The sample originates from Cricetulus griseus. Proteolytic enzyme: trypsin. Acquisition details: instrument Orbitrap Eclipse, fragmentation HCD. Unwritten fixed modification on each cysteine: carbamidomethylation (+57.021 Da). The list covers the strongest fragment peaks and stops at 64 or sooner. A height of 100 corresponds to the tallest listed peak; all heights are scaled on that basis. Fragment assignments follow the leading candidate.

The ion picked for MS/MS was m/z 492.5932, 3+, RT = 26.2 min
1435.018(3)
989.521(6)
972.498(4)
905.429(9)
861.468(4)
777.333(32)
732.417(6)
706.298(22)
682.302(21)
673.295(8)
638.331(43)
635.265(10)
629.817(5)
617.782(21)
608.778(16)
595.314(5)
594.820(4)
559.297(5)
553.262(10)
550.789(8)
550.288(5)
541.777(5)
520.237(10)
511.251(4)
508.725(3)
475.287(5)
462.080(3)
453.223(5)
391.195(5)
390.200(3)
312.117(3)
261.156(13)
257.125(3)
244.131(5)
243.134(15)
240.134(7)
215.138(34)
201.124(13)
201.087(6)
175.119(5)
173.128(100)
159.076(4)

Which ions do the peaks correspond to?
261.156 (y2) | 475.287 (y4) | 861.468 (y7) | 989.521 (y8) | 559.297 (y9²⁺) | 594.820 (y10²⁺) | 638.331 (y11²⁺) | 201.124 (b2) | 244.131 (y2-NH3) | 972.498 (y8-NH3) | 550.288 (y9-H2O²⁺) | 550.789 (y9-NH3²⁺) | 629.817 (y11-NH3²⁺) | 173.128 (a2) | 159.076 (SA internal) | 215.138 (TI internal) | 257.125 (QQ internal)

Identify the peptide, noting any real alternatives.
SISAQQEKETINK
ID confidence: confident, 99%
Competing matches: -
Likely co-fragmented peptide: LEEAEKAADESER (3+, m/z 492.90): 175.119 (y1) | 243.134 (b2) | 391.195 (y3) | 520.237 (y4) | 635.265 (y5) | 706.298 (y6) | 777.333 (y7) | 905.429 (y8)